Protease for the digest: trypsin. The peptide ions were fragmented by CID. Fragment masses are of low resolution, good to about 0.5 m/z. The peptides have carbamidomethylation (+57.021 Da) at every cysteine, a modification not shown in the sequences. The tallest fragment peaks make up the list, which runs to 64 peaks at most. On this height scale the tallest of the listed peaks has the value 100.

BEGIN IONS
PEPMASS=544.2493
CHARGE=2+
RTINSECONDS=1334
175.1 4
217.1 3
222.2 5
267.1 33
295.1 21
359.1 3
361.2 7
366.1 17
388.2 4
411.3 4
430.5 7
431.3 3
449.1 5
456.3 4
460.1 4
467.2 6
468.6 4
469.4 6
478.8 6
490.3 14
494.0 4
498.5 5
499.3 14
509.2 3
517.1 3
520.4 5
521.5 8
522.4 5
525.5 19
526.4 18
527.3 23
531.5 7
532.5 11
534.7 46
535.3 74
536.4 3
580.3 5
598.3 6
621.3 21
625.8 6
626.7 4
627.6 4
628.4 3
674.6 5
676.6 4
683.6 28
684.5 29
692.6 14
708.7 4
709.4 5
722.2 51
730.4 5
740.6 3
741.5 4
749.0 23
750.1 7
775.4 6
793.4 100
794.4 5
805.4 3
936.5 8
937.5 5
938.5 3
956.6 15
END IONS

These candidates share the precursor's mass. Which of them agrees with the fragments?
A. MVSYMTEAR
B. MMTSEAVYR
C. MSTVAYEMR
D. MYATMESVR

D, which is MYATMESVR. The number of matched b and y ions is 3 for A, 5 for B, 5 for C and 12 for D.

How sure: confident
Peak assignments: 175.1 = y1 | 267.1 = a2 | 295.1 = b2 | 361.2 = y3 | 366.1 = b3 | 449.1 = b4-H2O | 467.2 = b4 | 478.8 = y8(2+) | 490.3 = y4 | 535.3 = precursor-H2O(2+) | 580.3 = b5-H2O | 598.3 = b5 | 621.3 = y5 | 722.2 = y6 | 775.4 = y7-H2O | 793.4 = y7 | 794.4 = y7 M+1 | 956.6 = y8